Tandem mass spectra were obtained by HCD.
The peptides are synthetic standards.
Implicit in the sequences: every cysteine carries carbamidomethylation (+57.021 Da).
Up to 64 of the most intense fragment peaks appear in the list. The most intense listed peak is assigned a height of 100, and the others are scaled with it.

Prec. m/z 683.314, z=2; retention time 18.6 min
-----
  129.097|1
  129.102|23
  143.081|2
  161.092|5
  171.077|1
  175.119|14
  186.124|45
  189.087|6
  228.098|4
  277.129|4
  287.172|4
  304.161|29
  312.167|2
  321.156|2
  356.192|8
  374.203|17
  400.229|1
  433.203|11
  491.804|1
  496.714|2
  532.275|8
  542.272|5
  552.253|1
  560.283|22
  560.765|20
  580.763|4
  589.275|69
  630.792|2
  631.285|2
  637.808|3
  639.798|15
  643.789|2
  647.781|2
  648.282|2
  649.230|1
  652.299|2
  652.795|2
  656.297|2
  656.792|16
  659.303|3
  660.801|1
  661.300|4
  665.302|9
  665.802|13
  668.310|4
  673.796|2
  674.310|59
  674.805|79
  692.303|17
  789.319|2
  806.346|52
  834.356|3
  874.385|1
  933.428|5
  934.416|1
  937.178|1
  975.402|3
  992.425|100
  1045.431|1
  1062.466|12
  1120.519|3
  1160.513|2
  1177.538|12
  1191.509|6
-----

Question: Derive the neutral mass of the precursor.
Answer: 1364.613 Da, the result of (m/z minus 1.00728) times 2.

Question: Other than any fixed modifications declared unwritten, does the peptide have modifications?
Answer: No modifications to list.

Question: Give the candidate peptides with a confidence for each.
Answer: STGKWNCVEER
Conf.: very strong

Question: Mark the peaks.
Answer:
ion	m/z
a2	161.092
b2-H2O	171.077
y1	175.119
GK internal	186.124
b2	189.087
b3-H2O	228.098
TGK internal	287.172
y2	304.161
b4-H2O	356.192
b4	374.203
y3	433.203
y7++	496.714
y4	532.275
b5-H2O	542.272
y8-NH3++	552.253
b5	560.283
y8++	560.765
y9-NH3++	580.763
y9++	589.275
y10-H2O++	630.792
y10-NH3++	631.285
y10++	639.798
precursor-H2O++	674.310
precursor-NH3++	674.805
y5	692.303
y6-NH3	789.319
y6	806.346
b7	834.356
b8	933.428
y7-NH3	975.402
y7	992.425
b9-NH3	1045.431
b9	1062.466
y8	1120.519
y9-NH3	1160.513
y9	1177.538
b10	1191.509

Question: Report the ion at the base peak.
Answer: The annotation at m/z 992.425 is y7, which stands for the last 7 residues (WNCVEER), charge 1+.

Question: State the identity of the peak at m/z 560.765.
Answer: For m/z 560.765, the assignment is y8++: the last 8 residues (KWNCVEER), charge 2+.

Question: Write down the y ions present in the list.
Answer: y1, y2, y3, y4, y5, y6, y7, y8, y9 and y10.

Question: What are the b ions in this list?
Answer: b2, b4, b5, b7, b8, b9 and b10.